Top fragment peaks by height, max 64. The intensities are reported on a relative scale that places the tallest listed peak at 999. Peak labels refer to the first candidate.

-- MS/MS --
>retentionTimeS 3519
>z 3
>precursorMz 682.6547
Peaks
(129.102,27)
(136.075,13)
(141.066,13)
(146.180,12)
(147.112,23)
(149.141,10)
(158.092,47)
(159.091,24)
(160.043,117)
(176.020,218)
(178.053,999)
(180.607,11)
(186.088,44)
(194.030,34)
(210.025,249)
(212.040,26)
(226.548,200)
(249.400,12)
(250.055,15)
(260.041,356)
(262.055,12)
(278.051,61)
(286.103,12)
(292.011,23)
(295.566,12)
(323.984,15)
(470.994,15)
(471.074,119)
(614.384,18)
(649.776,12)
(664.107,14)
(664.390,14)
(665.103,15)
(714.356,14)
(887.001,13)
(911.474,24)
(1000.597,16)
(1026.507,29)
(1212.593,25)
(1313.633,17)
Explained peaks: 129.102 is y1-18, 136.075 is immonium Y, 147.112 is y1, 158.092 is a2, 159.091 is immonium W, 186.088 is b2, 911.474 is y8, 1026.507 is y9, 1212.593 is y10, 1313.633 is y11
Rank 1: NAMSTDLTWDSSAKEYVK (0.90)
PTMs: none
Molecular formula: C88H136N22O32S
Precursor mass error: +0.5 ppm
Explained intensity: 9%
Bonds covered: 6 of 17
Order not fixed by the main ion series: N1-A2, M3-L7, S11-V17

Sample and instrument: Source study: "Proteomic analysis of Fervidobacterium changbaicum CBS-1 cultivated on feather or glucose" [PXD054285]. Source organism: Fervidobacterium changbaicum. Comparative shotgun proteomics of the thermophilic bacterium Fervidobacterium changbaicum CBS-1 grown anaerobically on chicken feather or glucose as sole carbon source. Cellular proteome and exoproteome were analysed to find enzymes involved in feather keratin degradation. Sample details: strain: CBS-1; genome: CP026721. The digest was prepared with trypsin. Note that the instrument was Orbitrap Exploris 480.